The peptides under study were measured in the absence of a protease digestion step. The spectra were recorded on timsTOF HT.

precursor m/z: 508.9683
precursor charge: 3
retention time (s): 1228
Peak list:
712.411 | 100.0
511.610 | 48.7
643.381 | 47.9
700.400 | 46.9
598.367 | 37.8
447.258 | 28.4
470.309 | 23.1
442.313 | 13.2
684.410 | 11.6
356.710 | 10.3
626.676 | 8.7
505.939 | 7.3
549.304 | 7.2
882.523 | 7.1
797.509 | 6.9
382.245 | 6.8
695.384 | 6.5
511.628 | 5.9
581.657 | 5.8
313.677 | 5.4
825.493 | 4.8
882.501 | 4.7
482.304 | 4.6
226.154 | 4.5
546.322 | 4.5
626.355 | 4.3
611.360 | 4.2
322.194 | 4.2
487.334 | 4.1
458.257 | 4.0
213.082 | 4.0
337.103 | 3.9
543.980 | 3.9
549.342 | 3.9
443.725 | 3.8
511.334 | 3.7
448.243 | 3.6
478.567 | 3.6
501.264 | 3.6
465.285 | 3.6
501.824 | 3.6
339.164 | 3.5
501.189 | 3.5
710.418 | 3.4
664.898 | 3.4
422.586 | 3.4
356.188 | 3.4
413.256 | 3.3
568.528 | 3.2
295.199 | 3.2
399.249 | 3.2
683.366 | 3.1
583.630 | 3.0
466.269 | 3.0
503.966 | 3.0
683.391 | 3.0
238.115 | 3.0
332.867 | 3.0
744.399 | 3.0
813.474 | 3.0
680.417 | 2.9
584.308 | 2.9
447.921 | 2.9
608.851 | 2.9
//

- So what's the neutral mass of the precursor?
  It comes to 1523.883 Da, via (m/z − 1.00728) × 3.

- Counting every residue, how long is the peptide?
  14 residues.

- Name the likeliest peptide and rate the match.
  SRLIQNLGPVKTQA, probability 0.99

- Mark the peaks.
  y6-NH3(2+)	313.677
y6(2+)	322.194
b6(2+)	356.710
int(GPVK)	382.245
b7(2+)	413.256
a4	442.313
y4	447.258
b4	470.309
int(RLIQ)	511.334
y5	546.322
b5	598.367
y6-NH3	626.355
y6	643.381
y7-NH3	683.366
b6-NH3	695.384
y7	700.400
y13-H2O(2+)	710.418
b6	712.411
y8	813.474
b7	825.493
b8	882.523

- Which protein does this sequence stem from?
  Inositol polyphosphate 1-phosphatase (Inpp1, P49442), residues 383 to 396.

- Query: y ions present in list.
  y4, y5, y6, y7 and y8.